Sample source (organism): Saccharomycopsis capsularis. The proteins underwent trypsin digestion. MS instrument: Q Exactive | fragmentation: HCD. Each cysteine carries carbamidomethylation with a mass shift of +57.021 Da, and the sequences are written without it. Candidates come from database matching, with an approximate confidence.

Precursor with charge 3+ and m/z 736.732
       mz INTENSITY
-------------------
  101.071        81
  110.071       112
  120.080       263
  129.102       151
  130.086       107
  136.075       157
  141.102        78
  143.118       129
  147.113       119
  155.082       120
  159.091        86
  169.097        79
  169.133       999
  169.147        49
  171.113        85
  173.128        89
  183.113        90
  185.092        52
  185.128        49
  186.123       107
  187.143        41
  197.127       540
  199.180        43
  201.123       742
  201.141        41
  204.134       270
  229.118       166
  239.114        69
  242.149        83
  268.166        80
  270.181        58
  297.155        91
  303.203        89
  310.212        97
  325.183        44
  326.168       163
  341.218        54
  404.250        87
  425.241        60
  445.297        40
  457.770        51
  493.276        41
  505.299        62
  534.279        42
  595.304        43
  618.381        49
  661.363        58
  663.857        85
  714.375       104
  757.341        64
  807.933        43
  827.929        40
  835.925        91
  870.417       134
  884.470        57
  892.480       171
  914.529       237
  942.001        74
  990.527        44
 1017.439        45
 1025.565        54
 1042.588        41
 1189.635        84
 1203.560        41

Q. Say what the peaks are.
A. immonium Q (101.071); immonium H (110.071); immonium F (120.080); y1-H2O (129.102); y1-NH3 (130.086); internal PA-CO (141.102); internal LG-CO (143.118); y1 (147.113); immonium W (159.091); internal PA (169.097); internal PV-CO (169.133); internal LG (171.113); y2-H2O (186.123); internal PV (197.127); a2 (201.123); y2 (204.134); b2 (229.118); internal TH (239.114); internal QL (242.149); internal VLG (270.181); internal QPA (297.155); y3 (303.203); internal LPV (310.212); b3 (326.168); y4 (404.250); b4 (425.241); y9^2 (457.770); y5 (505.299); y6 (618.381); y12^2 (663.857); y13^2 (714.375); y15^2 (835.925); y16^2 (892.480); y9 (914.529); y17^2 (942.001); y18^2 (990.527); y10-NH3 (1025.565); y10 (1042.588); y11 (1189.635)

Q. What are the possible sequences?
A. DLPVLGWTHFQPAQLTTVGK, 99%